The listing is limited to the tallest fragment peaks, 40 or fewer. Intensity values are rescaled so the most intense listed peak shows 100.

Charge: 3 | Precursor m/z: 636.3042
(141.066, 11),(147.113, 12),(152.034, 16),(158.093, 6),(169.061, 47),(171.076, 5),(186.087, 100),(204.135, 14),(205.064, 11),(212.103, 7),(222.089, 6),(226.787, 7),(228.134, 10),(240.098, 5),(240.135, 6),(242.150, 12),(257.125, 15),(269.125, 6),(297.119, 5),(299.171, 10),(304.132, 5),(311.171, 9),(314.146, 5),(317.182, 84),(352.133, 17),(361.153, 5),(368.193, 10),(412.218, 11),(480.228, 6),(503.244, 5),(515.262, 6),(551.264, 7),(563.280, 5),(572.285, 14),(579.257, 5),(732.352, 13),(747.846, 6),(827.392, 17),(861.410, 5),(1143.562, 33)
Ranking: {"GQAGVM[+15.9949]GFP[+15.9949]GP[+15.9949]KGTAGEP[+15.9949]GK": "favoured, 75%"}
Observed mass: 1905.891 Da
Labelled peaks: 147.113 y1, 158.093 a2, 169.061 b2-NH3, 171.076 int(P[+15.9949]G), 186.087 b2, 204.135 y2, 205.064 int(M[+15.9949]G), 228.134 int(AGV), 240.098 b3-NH3, 242.150 int(P[+15.9949]K), 257.125 b3, 297.119 b4-NH3, 299.171 y3-H2O, 304.132 int(GVM[+15.9949]), 314.146 b4, 317.182 y3, 352.133 int(M[+15.9949]GF), 361.153 int(GVM[+15.9949]G), 412.218 int(P[+15.9949]GP[+15.9949]K), 503.244 y5, 563.280 y12-H2O++, 572.285 y12++, 732.352 y8, 747.846 y15++, 861.410 y18++, 1143.562 y12

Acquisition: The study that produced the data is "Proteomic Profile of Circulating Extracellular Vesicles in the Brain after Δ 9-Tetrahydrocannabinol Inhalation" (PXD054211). Sample organism: Rattus norvegicus. Recorded for this sample: strain: Wistar; material: cerebrospinal fluid extracellular vesicles; extract: size-exclusion EV isolation, RIPA lysis, tryptic digest. Enzymatic digestion was performed using trypsin. The instrument in this experiment was Q Exactive HF-X.